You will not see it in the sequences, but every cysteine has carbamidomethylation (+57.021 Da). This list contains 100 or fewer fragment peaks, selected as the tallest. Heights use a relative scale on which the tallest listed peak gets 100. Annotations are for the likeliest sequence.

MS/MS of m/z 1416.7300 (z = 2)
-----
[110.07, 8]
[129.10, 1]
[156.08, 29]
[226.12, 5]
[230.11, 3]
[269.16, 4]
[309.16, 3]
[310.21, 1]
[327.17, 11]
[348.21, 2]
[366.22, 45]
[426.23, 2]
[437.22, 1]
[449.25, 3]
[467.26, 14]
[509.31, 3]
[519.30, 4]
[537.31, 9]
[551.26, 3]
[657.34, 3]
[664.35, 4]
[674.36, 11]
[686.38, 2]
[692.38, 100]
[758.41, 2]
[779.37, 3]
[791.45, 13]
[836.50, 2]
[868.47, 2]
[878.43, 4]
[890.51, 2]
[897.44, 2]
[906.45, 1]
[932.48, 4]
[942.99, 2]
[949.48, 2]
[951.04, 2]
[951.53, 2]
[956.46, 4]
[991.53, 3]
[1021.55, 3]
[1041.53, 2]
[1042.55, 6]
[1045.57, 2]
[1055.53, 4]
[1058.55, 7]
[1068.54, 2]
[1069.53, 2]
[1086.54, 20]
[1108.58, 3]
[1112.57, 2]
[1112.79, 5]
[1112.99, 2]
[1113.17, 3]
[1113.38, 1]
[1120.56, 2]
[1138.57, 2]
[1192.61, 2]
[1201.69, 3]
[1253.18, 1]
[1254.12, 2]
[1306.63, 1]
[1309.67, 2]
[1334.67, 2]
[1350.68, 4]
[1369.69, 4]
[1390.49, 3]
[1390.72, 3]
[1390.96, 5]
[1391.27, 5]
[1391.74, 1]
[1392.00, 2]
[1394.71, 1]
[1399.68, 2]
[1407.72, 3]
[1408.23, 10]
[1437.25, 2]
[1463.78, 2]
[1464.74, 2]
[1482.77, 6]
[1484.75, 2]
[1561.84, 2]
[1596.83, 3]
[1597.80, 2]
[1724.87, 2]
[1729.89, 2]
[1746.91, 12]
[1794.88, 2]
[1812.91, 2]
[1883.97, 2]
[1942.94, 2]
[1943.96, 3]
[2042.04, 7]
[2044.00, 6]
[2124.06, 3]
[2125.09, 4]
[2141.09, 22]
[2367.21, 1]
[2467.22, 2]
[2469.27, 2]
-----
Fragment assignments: {"y1+": 156.08, "y2+": 269.16, "y3+": 366.22, "y4+": 467.26, "y6+": 692.38, "y7+": 791.45, "y8+": 890.51, "y9+": 1021.55, "y10+": 1108.58, "y12+": 1350.68, "y13+": 1463.78, "y15+": 1746.91, "y16+": 1883.97, "y19++": 1138.57, "y22++": 1309.67, "b8+": 949.48, "b9+": 1086.54, "b11+": 1369.69, "b12+": 1482.77, "b14+": 1724.87, "b15++": 906.45, "b16+": 1942.94, "b18+": 2141.09, "b21+": 2467.22, "y3-H2O+": 348.21, "y4-H2O+": 449.25, "y6-H2O+": 674.36, "y15-NH3+": 1729.89, "b3-H2O+": 310.21, "b6-H2O+": 686.38, "b9-H2O+": 1068.54, "b9-NH3+": 1069.53, "b12-H2O+": 1464.74, "b15-NH3+": 1794.88, "b15-H2O++": 897.44, "b18-NH3+": 2124.06, "a9+": 1058.55, "precursor-H2O++": 1407.72, "precursor-NH3++": 1408.23, "int. PQ": 226.12, "int. TQ": 230.11, "int. PQT-H2O": 309.16, "int. PQT": 327.17, "int. VPQT": 426.23, "int. PQTPL": 537.31, "Imm-H": 110.07, "b16+ 13C": 1943.96}
Candidates, best first:
  LTITQFMNHPWINQSMVVPQTPLH	99%
Calculated mass: 2831.4251 Da
Mass error: +7.2 ppm
Intensity explained: 74%
Cleavages seen: 15 of 23
Protein: MAP kinase-activated protein kinase 3 (MAPKAPK3, Q16644)
Residues: 293-316
Organism: Homo sapiens
Observed mass: 2831.445 Da

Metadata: The biological material was derived from Homo sapiens. MS/MS fragmentation: HCD.